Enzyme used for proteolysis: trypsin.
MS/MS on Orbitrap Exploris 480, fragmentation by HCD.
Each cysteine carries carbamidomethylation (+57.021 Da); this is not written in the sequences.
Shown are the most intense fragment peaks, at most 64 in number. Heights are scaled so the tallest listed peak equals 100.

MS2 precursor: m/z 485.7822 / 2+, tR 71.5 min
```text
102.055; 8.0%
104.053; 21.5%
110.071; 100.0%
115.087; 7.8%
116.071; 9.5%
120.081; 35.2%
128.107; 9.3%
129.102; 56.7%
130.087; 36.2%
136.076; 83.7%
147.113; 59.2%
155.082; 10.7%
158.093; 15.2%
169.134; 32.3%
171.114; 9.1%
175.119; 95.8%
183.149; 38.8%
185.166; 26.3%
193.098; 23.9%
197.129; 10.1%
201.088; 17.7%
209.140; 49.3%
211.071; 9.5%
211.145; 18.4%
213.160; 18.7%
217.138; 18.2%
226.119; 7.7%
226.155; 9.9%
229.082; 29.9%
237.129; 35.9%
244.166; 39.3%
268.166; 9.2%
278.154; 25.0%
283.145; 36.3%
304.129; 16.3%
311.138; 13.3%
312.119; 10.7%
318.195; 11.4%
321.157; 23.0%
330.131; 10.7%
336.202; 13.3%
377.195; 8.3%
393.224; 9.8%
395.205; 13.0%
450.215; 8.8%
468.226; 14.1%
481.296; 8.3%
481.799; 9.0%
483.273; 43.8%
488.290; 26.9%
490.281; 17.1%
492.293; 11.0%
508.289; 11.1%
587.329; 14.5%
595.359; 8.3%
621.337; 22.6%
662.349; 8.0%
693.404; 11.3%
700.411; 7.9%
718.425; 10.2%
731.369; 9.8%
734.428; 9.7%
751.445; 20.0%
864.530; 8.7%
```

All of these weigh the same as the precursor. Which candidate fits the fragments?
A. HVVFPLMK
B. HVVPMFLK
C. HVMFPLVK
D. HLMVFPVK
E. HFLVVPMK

Answer: A (HVVFPLMK). Number of matched b and y ions: 7 for A, 3 for B, 2 for C, 1 for D and 3 for E.

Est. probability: 99%
Marked peaks:
104.053 M immonium
110.071 H immonium
120.081 F immonium
129.102 y1-H2O
130.087 y1-NH3
147.113 y1
209.140 a2
278.154 y2
318.195 b3-H2O
336.202 b3
483.273 b4
488.290 y4
693.404 b6
734.428 y6